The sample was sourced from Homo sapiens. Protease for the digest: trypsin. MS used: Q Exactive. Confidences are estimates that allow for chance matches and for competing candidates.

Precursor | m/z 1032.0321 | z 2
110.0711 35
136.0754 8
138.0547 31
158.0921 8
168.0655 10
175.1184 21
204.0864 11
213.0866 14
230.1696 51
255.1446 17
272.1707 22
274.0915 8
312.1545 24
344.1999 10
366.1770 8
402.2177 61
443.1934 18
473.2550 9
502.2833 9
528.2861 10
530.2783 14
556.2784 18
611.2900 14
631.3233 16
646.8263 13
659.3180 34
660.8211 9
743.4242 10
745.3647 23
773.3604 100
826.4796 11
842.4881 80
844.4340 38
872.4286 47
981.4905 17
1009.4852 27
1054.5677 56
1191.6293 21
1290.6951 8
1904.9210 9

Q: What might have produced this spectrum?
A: [+229.1629]-GDQENVHPDVMLVQPR (prob. 0.99)

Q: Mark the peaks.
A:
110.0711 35 imm(H)
136.0754 8 none
138.0547 31 none
158.0921 8 y1-NH3
168.0655 10 none
175.1184 21 y1
204.0864 11 none
213.0866 14 int PD
230.1696 51 intact tag
255.1446 17 y2-NH3
272.1707 22 y2
274.0915 8 none
312.1545 24 int PDV
344.1999 10 int VML
366.1770 8 none
402.2177 61 b2
443.1934 18 int PDVM
473.2550 9 none
502.2833 9 a3
528.2861 10 none
530.2783 14 b3
556.2784 18 int PDVML
611.2900 14 b9 2+
631.3233 16 a4
646.8263 13 none
659.3180 34 b4
660.8211 9 b10 2+
743.4242 10 y6
745.3647 23 a5
773.3604 100 b5
826.4796 11 none
842.4881 80 y7
844.4340 38 a6
872.4286 47 b6
981.4905 17 a7
1009.4852 27 b7
1054.5677 56 y9
1191.6293 21 y10
1290.6951 8 y11
1904.9210 9 none

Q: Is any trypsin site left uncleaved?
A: Count: 0.